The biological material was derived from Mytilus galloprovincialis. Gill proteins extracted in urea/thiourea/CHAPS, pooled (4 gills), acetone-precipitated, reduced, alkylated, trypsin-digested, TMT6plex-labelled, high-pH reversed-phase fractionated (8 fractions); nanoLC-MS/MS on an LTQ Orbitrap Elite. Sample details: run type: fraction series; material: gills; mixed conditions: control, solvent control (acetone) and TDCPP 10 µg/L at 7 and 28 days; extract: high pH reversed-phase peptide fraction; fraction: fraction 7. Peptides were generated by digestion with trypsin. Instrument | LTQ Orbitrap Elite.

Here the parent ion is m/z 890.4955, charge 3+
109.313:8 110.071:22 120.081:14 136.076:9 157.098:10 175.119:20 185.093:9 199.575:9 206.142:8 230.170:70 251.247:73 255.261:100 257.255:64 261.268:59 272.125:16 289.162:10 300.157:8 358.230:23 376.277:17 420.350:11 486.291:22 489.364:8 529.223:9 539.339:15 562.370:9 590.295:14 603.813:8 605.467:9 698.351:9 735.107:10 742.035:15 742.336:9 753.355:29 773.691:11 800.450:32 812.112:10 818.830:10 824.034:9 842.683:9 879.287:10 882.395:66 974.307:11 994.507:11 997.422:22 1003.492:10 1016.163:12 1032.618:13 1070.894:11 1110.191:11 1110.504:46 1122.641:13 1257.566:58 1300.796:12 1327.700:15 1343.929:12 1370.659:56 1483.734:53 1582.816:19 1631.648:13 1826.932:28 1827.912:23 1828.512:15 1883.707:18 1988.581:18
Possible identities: {"(tmt)-QQK(tmt)PFVILFLDEYQESAR": 0.99}
Modifications: a TMT 6/10/11-plex tag on the N-terminus and a TMT 6/10/11-plex tag on K3
Calculated mass: 2668.4630 Da
Explained intensity: 40%
Cleavages seen: 13 of 17
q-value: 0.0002
Protein match: Thioredoxin domain-containing protein (MGAL_10B068796, A0A8B6HM16)
Precursor neutral mass: 2668.465 Da
Order not shown by the fragments: P4-F5, Q14-A17
Explained peaks:
- imm(F), 120.081
- imm(Y), 136.076
- y1+, 175.119
- tag ion, 230.170
- b1+, 358.230
- b2+, 486.291
- y5+, 590.295
- y6+, 753.355
- y7+, 882.395
- y8+, 997.422
- y9+, 1110.504
- y10+, 1257.566
- y11+, 1370.659
- y12+, 1483.734
- y13+, 1582.816
- y15+, 1826.932